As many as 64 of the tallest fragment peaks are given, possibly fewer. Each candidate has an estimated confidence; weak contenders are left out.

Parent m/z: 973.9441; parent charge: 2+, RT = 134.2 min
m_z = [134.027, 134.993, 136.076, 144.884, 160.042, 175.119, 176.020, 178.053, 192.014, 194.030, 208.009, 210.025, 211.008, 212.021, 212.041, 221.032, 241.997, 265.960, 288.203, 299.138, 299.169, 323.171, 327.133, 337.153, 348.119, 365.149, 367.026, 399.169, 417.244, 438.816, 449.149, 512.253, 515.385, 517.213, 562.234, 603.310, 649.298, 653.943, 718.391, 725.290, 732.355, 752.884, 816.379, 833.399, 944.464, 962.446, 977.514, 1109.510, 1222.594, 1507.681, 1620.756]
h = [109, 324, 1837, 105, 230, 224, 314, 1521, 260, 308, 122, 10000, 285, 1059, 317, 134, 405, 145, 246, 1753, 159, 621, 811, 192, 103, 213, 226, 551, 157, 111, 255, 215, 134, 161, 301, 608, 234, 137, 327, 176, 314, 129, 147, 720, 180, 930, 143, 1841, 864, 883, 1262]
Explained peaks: 175.12: y1 +R, 288.20: y2 +L, 417.24: y3 +E, 603.31: y5 +GE, 732.36: y6 +E, 833.40: y7 +T, 962.45: y8 +E, 1109.51: y9 +F, 1222.59: y10 +L, 1507.68: y13 +N[Ammonia-loss]GM, 1620.76: y14 +L, 327.13: b2 +YY, 725.29: b6, 816.38: y7-NH3, 299.14: a2, 399.17: internal LN[Ammonia-loss]GM, 136.08: imm. Y
Proposed peptide: YYLN[Ammonia-loss]GMLFETEGEELR - more likely than not
Neutral mass: 1945.874 Da

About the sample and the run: Sample: Escherichia coli. Peptide-based targeted covalent inhibitors carrying mild electrophiles were designed to bind His175 of the Escherichia coli sliding clamp. Pull-down proteomics was used to test whether the chloroacetamide-based inhibitor engages the sliding clamp selectively in bacterial lysate. Digest: trypsin. The mass spectrometer used for acquisition was Q Exactive.